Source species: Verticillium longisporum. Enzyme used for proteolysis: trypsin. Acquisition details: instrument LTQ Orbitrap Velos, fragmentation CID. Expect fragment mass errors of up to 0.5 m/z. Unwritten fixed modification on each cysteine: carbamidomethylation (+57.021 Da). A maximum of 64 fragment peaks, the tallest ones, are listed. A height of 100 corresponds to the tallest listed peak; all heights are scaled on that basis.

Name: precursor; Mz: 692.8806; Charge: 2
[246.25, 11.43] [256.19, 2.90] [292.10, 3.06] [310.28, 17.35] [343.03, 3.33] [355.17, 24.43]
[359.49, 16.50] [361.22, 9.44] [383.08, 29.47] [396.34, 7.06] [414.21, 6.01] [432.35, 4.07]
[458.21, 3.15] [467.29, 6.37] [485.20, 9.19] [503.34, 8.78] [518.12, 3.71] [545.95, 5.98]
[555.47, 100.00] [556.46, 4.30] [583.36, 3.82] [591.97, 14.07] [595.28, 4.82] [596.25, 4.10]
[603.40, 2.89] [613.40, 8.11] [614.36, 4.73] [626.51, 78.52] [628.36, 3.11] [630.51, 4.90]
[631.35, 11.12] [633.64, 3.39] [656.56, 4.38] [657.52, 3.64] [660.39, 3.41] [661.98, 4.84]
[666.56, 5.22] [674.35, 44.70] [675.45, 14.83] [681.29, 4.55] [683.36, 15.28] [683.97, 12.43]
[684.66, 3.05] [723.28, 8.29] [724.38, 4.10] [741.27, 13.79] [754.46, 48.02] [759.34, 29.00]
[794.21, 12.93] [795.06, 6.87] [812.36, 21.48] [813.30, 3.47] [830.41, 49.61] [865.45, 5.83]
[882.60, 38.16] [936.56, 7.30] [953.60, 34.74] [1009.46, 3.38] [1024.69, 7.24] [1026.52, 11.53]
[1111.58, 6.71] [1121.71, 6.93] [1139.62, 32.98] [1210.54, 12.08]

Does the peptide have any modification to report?
No modifications to list.

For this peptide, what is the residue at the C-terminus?
Arginine [R].

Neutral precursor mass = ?
Multiplying (m/z − 1.00728) by 2 gives a neutral mass of 1383.747 Da.

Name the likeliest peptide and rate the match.
  TTASAAQQAPVIAR (0.99)

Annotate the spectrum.
y(5)	555.47
y(6)	626.51
b(9)	830.41
y(7)	754.46
y(8)	882.60
y(9)	953.60
b(12)	1139.62
b(8)	759.34
b(9)-H2O	812.36
y(12)^2	591.97
parent-H2O^2	683.97
b(13)	1210.54
b(11)	1026.52
y(2) or a(3)	246.25
b(7)	631.35
b(4)	361.22
b(6)-H2O	485.20
b(6)	503.34
b(7)-H2O	613.40
y(9)-NH3	936.56
y(10)	1024.69
b(12)-H2O	1121.71
b(5)-H2O	414.21
y(8)-NH3	865.45
b(5)	432.35
b(9)-H2O 13C	813.30
b(11)-NH3	1009.46
y(4)	458.21
b(3)-H2O	256.19
a(7)	603.40

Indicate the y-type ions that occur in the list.
y4, y5, y6, y7, y8, y9, y10 and y12.